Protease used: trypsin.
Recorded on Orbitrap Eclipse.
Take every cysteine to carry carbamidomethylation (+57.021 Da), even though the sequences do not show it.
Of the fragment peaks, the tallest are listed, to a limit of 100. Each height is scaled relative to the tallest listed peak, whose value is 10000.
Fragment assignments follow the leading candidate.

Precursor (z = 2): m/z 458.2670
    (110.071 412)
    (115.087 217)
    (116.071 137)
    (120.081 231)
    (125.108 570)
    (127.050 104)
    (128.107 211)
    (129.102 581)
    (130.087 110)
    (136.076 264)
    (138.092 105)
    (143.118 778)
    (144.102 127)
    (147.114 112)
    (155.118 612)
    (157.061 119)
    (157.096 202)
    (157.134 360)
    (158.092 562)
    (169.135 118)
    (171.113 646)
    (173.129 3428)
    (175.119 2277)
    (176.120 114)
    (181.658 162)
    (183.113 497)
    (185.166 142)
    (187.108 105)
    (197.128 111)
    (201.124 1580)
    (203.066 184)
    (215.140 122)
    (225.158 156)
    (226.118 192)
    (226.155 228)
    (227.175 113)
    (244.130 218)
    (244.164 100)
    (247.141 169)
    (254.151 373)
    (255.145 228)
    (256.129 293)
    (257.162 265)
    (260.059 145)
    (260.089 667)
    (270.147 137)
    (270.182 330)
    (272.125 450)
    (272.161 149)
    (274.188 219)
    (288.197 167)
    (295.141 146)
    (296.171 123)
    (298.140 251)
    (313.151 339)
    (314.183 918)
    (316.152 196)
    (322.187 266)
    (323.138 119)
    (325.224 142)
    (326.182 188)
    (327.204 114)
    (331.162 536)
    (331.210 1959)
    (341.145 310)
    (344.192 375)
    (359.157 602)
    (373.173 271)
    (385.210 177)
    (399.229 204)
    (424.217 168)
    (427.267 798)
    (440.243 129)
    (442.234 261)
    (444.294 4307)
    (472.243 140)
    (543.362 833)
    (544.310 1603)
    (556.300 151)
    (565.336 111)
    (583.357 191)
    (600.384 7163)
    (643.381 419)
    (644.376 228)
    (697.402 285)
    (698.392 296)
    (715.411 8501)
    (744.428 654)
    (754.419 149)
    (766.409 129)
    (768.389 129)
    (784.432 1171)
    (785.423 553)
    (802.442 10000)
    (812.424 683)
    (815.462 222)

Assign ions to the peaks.
175.119 [y1], 274.188 [y2], 331.210 [y3], 444.294 [y4], 543.362 [y5], 600.384 [y6], 715.411 [y7], 802.442 [y8], 201.124 [b2], 316.152 [b3], 373.173 [b4], 472.243 [b5], 158.092 [y1-NH3], 257.162 [y2-NH3], 314.183 [y3-NH3], 427.267 [y4-NH3], 583.357 [y6-NH3], 697.402 [y7-H2O], 784.432 [y8-H2O], 785.423 [y8-NH3], 183.113 [b2-H2O], 298.140 [b3-H2O], 173.129 [a2], 129.102 [int(GV-CO)], 143.118 [int(LG-CO)], 157.096 [int(GV)], 171.113 [int(LG)], 203.066 [int(SD)], 260.089 [int(SDG)], 270.182 [int(GVL)], 272.125 [int(DGV)], 327.204 [int(GVLG)], 359.157 [int(SDGV)], 385.210 [int(DGVL)]

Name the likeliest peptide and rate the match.
LSDGVLGVR
How sure: confident

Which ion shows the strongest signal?
That peak, m/z 802.442, is y8: the last 8 residues (SDGVLGVR), charge 1+.